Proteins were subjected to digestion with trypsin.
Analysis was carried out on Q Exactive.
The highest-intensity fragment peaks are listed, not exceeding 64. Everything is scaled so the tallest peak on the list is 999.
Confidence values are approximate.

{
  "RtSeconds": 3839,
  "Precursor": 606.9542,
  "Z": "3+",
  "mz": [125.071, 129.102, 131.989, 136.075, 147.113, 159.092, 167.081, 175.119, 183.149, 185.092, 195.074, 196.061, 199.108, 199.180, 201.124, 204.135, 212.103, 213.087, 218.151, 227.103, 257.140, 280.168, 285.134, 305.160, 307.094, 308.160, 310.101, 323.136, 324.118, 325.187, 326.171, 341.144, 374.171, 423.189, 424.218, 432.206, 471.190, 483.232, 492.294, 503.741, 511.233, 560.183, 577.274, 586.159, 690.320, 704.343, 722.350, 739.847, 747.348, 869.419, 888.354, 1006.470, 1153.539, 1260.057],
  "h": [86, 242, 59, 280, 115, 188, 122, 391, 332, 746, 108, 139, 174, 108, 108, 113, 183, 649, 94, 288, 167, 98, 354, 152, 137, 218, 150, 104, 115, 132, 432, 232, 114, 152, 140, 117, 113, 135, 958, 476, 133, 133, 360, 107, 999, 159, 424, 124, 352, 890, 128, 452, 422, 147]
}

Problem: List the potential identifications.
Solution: DPLNPEFHFDN[Deamidated]GIFR 98%

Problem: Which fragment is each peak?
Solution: y11++ = 690.320; y4 = 492.294; y7 = 869.419; a2 = 185.092; b2 = 213.087; y8++ = 503.741; y8 = 1006.470; b3 = 326.171; y6 = 722.350; y9 = 1153.539; y1 = 175.119; y9++ = 577.274; int. FH = 285.134; y12++ = 747.348; int. PE = 227.103; int. NPE = 341.144; b3-H2O = 308.160; int. NP = 212.103; int. PE-CO = 199.108; int. FH-CO = 257.140; y6-H2O = 704.343; b4-NH3 = 423.189; y2-NH3 = 305.160; int. PEFH = 511.233; int. PLN = 325.187; int. FHF = 432.206; int. PEF = 374.171; b2-H2O = 195.074; int. NPE-H2O = 323.136